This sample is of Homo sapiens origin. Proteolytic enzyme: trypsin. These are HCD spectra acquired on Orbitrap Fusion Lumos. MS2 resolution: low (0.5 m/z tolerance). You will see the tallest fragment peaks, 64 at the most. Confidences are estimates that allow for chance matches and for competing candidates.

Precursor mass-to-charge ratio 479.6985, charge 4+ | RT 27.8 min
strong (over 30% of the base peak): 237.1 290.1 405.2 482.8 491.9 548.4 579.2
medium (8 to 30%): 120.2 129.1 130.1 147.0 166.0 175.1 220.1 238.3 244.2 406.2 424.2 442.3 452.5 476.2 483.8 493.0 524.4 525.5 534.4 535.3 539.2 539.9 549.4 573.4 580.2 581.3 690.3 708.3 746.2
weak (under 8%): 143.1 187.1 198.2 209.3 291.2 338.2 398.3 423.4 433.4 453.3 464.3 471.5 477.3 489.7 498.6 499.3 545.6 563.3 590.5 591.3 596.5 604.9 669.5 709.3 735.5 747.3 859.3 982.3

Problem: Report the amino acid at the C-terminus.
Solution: Arginine, i.e. R.

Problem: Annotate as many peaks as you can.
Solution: 175.1 = y1, 290.1 = y2, 405.2 = y3, 476.2 = y4, 579.2 = y5, 708.3 = y6, 525.5 = y9^2+, 237.1 = b2, 338.2 = b3, 982.3 = b9, 491.9 = b9^2+, 548.4 = b10^2+, 604.9 = b11^2+, 669.5 = b12^2+, 690.3 = y6-H2O, 482.8 = b9-H2O^2+, 539.2 = b10-H2O^2+, 209.3 = a2, 406.2 = y3 isotope, 477.3 = y4 isotope, 580.2 = y5 isotope, 709.3 = y6 isotope

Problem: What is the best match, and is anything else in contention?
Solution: VHTECCHGDLLECADDR
Assignment confidence: 99%
Other possibilities: none in contention

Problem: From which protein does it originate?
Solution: Albumin (ALB, P02768), residues 265 to 281.